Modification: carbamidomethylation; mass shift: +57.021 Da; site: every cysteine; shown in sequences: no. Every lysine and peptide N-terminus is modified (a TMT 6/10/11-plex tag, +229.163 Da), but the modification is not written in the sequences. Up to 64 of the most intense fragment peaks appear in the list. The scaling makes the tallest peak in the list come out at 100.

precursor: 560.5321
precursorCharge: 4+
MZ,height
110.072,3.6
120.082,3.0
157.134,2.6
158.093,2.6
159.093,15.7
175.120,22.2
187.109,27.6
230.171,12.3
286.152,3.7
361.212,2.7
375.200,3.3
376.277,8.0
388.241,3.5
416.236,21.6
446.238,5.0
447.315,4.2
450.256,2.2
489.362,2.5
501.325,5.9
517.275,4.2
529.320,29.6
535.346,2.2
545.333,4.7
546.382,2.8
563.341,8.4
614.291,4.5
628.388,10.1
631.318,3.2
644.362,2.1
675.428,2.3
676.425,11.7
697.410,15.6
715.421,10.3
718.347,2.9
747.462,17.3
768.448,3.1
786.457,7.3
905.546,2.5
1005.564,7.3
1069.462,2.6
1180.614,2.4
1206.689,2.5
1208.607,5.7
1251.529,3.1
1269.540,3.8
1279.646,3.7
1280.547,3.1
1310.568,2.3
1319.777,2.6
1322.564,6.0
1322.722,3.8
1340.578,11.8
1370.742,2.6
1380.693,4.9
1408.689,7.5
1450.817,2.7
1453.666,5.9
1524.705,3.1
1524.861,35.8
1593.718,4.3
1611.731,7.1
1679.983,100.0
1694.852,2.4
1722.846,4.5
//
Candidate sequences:
  GELVSAIAAEAELSNAAAER, carrying a calcium ion in place of two protons (+37.947 Da) at an undetermined site | 90%
From protein: DNA-binding protein HU family (hupB3, Q0K1U9)
Residues: 4-23
Neutral mass: 2238.099 Da
Ion assignments:
175.12: y1
375.20: y3
446.24: y4
517.28: y5
631.32: y6
718.35: y7
1269.54: y12
1340.58: y13
1453.67: y14
1524.71: y15
1611.73: y16
416.24: b2
529.32: b3
628.39: b4
715.42: b5
786.46: b6
1208.61: b10
1279.65: b11
1408.69: b12
1722.85: b15
158.09: y1-NH3
286.15: y2-H2O
614.29: y6-NH3
1251.53: y12-H2O
1322.56: y13-H2O
1593.72: y16-H2O
697.41: b5-H2O
768.45: b6-H2O
388.24: a2
501.33: a3
1180.61: a10
1380.69: a12
1694.85: a15
187.11: int VS
230.17: intact tag

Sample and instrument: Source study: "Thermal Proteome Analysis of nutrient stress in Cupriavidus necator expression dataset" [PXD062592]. Source species: Cupriavidus necator H16. Recorded for this sample: strain: H16; material: cells. The digest was prepared with trypsin. Spectrometer: Q Exactive. These are deconvoluted peaks, so an ion of higher charge, the precursor included, can appear at its 1+ m/z.